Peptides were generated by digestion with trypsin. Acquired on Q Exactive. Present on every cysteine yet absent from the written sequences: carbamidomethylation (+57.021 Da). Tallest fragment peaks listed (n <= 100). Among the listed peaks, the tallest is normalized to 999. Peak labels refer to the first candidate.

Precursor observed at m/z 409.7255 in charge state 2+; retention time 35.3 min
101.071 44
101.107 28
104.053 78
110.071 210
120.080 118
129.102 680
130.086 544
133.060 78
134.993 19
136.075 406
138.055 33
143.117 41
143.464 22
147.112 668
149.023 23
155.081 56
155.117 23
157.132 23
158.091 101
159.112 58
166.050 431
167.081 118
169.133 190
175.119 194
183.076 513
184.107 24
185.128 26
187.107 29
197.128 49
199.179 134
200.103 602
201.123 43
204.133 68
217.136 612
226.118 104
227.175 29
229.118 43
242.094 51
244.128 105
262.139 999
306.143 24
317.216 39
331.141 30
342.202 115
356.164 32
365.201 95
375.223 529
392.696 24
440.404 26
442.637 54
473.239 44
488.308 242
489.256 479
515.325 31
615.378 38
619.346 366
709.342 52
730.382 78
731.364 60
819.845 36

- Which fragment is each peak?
  262.139 is y(2), 129.102 is y(1)-18, 147.112 is y(1), 200.103 is b(2), 130.086 is y(1)-17, 375.223 is y(3), 183.076 is b(2)-17, 619.346 is y(5), 488.308 is y(4), 199.179 is LL-28 internal, 342.202 is LLD internal, 244.128 is y(2)-18, 365.201 is y(6)-18^2, 730.382 is y(6)-17, 104.053 is M immonium, 101.071 is Q immonium, 473.239 is MLLD internal, 201.123 is LD-28 internal, 229.118 is LD internal, 331.141 is b(3), 227.175 is LL internal, 101.107 is K immonium

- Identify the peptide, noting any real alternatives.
  AQMLLDK
Certainty: 99%

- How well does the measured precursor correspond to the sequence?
  The theoretical value, m/z 409.7257, yields a relative error of -0.4 ppm.

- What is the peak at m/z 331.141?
  Identity of m/z 331.141: b(3) - the first 3 residues (AQM), charge 1+.

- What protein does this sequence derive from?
  Pyruvate:ferredoxin (Flavodoxin) oxidoreductase (HMPREF9195_00206, A0AA87NRN2, Treponema medium), residues 1158 to 1164; number of other genes with the same peptide: 1.

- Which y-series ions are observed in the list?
  y1, y2, y3, y4 and y5.